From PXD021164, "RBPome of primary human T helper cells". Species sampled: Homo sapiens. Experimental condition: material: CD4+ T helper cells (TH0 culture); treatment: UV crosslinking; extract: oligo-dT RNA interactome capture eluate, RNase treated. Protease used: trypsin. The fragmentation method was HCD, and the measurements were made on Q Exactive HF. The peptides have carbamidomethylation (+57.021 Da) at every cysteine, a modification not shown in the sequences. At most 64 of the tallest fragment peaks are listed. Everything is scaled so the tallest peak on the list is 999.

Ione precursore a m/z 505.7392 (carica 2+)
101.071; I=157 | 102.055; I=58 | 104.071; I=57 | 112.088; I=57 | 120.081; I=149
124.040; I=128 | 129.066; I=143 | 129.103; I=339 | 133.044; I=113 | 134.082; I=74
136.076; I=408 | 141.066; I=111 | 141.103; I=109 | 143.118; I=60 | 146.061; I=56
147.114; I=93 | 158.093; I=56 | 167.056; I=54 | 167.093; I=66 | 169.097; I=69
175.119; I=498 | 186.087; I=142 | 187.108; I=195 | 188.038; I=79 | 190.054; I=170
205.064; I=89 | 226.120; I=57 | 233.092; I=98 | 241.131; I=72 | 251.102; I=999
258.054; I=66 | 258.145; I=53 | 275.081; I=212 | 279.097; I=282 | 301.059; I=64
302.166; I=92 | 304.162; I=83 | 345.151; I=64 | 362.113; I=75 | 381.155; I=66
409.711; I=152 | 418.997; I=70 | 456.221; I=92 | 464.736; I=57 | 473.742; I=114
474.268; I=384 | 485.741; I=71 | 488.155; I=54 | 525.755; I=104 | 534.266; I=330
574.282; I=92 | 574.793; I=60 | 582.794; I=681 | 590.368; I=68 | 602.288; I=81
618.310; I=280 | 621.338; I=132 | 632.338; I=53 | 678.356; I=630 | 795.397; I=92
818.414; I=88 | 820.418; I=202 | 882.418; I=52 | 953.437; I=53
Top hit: GAGM[+15.9949]GFGLER (confident)
PTMs: oxidation on M4; Monoisotopic mass: 1009.4651 Da; Explained intensity: 29%; Cleavages seen: 8 of 9; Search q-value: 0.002; Protein: Heterogeneous nuclear ribonucleoprotein M (HNRNPM, P52272); Position in protein: 487-496; Taxon: Homo sapiens; Measured neutral mass: 1009.464 Da; Stretches of unproven order: G7-L8
Interpreted peaks:
  101.071 a2+
  102.055 imm. E
  112.088 imm. R-NH3
  120.081 imm. F
  129.066 b2+
  158.093 a3+
  175.119 y1+
  186.087 b3+
  302.166 y5-H2O++
  304.162 y2+
  473.742 p-CH4SO++
  474.268 y4+
  621.338 y5+
  678.356 y6+
  818.414 y8-CH4SO+
  882.418 y8+
  953.437 y9+